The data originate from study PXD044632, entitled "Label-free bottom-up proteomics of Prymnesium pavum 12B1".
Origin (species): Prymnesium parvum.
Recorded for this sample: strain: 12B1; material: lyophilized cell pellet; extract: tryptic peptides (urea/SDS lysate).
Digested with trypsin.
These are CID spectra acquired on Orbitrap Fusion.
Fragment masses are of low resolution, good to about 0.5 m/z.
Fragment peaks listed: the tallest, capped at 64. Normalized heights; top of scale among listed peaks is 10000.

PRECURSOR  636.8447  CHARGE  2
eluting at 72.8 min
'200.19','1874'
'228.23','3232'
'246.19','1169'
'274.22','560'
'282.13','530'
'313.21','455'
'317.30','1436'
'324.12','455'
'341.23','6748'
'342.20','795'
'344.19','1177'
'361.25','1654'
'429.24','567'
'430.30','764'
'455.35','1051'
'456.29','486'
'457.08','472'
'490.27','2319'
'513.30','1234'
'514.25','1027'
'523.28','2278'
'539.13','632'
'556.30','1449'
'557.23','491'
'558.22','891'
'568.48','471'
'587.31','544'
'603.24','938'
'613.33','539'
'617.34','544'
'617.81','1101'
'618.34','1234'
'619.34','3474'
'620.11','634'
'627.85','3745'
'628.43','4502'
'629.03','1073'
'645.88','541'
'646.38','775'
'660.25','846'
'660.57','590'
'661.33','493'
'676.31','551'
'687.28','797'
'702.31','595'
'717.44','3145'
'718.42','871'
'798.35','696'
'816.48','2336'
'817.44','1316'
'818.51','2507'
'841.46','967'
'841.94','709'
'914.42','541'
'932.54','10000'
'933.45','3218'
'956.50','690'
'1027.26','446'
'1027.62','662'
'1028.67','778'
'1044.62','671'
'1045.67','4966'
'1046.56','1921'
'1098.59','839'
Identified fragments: 932.54 y_9, 341.23 b_3, 1045.67 y_10, 627.85 prec-18^2+, 228.23 b_2, 933.45 y_9 13C, 717.44 y_7, 818.51 y_8, 490.27 y_4, 523.28 y_10^2+, 1046.56 y_10 13C, 200.19 a_2, 361.25 y_3, 556.30 b_5, 344.19 y_3-17, 455.35 b_4, 718.42 y_7 13C, 1098.59 b_11, 1028.67 y_10-17, 1027.62 y_10-18, 274.22 y_2, 914.42 y_9-18, 613.33 b_6, 557.23 b_5 13C, 313.21 a_3, 324.12 b_3-17
Peptide: NLINTGGLESVR
Probability correct: 99%
Intensity explained: 60% | Backbone bonds with an ion: 9 of 11 | Taxon: Prymnesium parvum | Neutral mass: 1271.675 Da | Order not fixed by the main ion series: N1-L2, G7-L8